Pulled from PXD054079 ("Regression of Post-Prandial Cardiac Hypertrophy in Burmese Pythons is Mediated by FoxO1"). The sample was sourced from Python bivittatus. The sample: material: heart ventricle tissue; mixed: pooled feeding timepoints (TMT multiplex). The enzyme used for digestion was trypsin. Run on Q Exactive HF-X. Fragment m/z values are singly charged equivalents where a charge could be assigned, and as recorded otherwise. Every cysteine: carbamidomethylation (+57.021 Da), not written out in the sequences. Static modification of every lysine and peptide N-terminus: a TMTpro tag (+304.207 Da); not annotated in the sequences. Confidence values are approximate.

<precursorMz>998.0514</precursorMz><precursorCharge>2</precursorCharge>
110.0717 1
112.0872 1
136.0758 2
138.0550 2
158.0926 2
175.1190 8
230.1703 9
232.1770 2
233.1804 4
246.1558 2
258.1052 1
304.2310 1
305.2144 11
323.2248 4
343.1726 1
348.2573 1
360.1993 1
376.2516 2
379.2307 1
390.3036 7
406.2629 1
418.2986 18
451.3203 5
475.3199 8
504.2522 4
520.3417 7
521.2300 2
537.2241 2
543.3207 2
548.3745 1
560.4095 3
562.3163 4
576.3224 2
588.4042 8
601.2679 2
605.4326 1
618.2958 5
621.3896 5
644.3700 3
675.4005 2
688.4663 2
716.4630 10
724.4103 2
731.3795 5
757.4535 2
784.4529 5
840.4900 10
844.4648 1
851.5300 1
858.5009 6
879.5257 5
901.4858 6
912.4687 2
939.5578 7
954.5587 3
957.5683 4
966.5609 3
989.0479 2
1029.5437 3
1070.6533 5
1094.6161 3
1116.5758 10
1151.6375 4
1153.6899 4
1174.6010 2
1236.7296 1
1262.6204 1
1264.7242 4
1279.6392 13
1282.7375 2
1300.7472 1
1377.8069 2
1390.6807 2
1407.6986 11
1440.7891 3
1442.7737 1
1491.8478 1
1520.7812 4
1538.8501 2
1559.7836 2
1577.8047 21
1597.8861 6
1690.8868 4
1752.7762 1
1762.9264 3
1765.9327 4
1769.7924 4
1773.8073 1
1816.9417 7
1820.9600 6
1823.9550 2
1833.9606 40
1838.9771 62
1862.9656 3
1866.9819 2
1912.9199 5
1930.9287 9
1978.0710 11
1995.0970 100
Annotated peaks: 175.1190 y1; 246.1558 y2; 360.1993 y3; 504.2522 y5; 618.2958 y6; 731.3795 y7; 844.4648 y8; 901.4858 y9; 1029.5437 y10; 1116.5758 y11; 1279.6392 y12; 1407.6986 y13; 1520.7812 y14; 1577.8047 y15; 418.2986 b1; 475.3199 b2; 588.4042 b3; 716.4630 b4; 879.5257 b5; 966.5609 b6; 1094.6161 b7; 1151.6375 b8; 1264.7242 b9; 1377.8069 b10; 1491.8478 b11; 158.0926 y1-17; 343.1726 y3-17; 601.2679 y6-17; 1262.6204 y12-17; 1390.6807 y13-17; 1559.7836 y15-18; 390.3036 a1; 560.4095 a3; 688.4663 a4; 851.5300 a5; 1236.7296 a9; 989.0479 precursor-18(2+); 1995.0970 precursor; 112.0872 immonium R-17; 136.0758 immonium Y; 305.2144 cleaved tag
Suggested sequence: LGLQYSQGIINGSNAR [confident]
Modified residues: only the fixed ones | Elemental formula: C80[13C]7H144N24[15N]2O27 | Mass error: +0.6 ppm | Bond coverage: 14 of 15 | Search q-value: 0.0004 | Protein: Translation initiation factor eIF2B subunit delta (EIF2B4, A0A9F5IG02)